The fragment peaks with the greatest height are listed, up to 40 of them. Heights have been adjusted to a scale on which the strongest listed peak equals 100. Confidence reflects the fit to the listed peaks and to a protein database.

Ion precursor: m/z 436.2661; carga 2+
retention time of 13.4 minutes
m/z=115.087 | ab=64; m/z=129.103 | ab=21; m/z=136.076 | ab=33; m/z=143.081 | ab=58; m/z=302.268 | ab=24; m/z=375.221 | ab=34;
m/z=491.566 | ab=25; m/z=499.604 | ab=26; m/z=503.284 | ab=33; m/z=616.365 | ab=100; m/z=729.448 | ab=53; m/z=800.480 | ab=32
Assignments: {"115.087": "a2", "129.103": "y1-H2O", "143.081": "b2", "375.221": "y3", "503.284": "y4", "616.365": "y5", "729.448": "y6", "800.480": "y7"}
Sequences that fit:
#1 AAILQVEK, probability 99%
Mods: none
Formula: C39H70N10O12
Precursor error: +0.2 ppm
Intensity explained: 79%
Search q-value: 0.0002
Protein: GatB/YqeY domain-containing protein (CPZ25_017450, A0A4P9CDS7)
Protein's organism: Eubacterium maltosivorans
Neutral mass: 870.518 Da
Residues the ladder does not order: V6-K8

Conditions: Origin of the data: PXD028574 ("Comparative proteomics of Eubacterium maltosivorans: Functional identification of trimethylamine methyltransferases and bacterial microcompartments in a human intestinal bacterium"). The sample was sourced from Eubacterium maltosivorans. Eubacterium maltosivorans, a human gut bacterium, was grown on different quaternary amines (carnitine, choline, betaine) and a further condition to identify proteins such as trimethylamine methyltransferases and bacterial microcompartment proteins involved in their degradation. Each condition was done in two biological replicates and analysed by shotgun proteomics. Recorded for this sample: material: cells; medium: basal medium with 2.5 g/L peptone and 2.5 g/L yeast extract; time: late exponential phase. Proteolysis was carried out with trypsin. The mass spectrometer used was Orbitrap Exploris 480, with HCD as the fragmentation method.